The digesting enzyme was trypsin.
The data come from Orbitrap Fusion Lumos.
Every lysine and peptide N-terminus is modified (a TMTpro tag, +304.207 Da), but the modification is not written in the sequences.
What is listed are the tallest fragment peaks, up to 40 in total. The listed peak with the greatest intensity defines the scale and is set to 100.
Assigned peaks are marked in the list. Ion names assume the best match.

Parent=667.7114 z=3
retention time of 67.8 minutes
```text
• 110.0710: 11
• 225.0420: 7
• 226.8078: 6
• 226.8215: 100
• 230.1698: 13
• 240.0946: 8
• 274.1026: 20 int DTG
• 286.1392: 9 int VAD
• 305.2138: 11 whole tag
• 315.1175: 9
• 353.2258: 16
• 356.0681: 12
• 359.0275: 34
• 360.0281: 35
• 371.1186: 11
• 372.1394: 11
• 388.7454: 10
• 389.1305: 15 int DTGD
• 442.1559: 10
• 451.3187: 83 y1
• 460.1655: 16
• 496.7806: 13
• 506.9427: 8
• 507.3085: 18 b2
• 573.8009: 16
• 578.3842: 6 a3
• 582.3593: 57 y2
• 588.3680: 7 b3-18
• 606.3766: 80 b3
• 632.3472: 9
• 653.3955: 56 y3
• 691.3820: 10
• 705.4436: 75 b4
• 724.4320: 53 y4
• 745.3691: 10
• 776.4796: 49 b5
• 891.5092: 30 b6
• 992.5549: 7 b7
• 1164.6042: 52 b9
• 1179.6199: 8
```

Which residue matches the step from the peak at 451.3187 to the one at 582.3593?
The observed gap, 131.0406, agrees with the residue mass of methionine (M), 131.0405.

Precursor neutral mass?
It comes to 2000.112 Da, via (m/z − 1.00728) × 3.

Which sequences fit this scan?
TTVVADTGDIAAMK (prob. 0.99)

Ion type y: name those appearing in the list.
y1, y2, y3 and y4.